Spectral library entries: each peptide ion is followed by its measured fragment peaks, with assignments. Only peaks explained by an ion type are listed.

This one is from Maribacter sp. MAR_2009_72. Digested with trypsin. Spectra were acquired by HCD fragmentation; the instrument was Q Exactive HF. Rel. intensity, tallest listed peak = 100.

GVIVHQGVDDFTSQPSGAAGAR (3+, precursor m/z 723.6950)
157.097	3	b2
158.092	3	y1-NH3
175.118	4	y1
186.087	5	QG internal
216.097	4	SQ internal
221.129	6	FT-CO internal
249.122	2	FT internal
266.122	2	HQ internal
270.180	4	b3
303.176	3	y3
343.682	17	y8²⁺
398.705	4	y9-H2O²⁺
502.273	9	y6
506.311	3	b5
589.306	12	y7
634.369	7	b6
668.341	3	y8-H2O
669.332	5	y8-NH3
686.357	100	y8
691.383	3	b7
790.459	11	b8
797.384	5	y9-NH3
814.419	6	y9
884.413	3	y10-NH3
901.445	8	y10
905.482	2	b9
1002.512	3	y11
1003.479	2	b10-NH3
1020.511	11	b10
1167.573	8	b11
1250.601	5	b12-H2O
1268.633	2	b12
1337.647	3	b13-H2O
1355.650	3	b13
1483.718	3	b14
Reliability: 99%

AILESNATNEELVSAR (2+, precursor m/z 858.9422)
157.133	43	a2
175.118	38	y1
185.128	80	b2
246.156	8	y2
298.213	33	b3
327.131	9	TNE-H2O internal
333.187	65	y3
345.141	42	TNE internal
427.254	7	b4
432.258	22	y4
545.345	21	y5
628.329	9	b6
674.385	24	y6
699.365	10	b7
803.429	13	y7
1018.514	84	y9
1089.548	47	y10
1203.583	37	y11
1273.611	9	y12-NH3
1290.628	100	y12
1419.662	30	y13
1532.751	13	y14
Reliability: 99%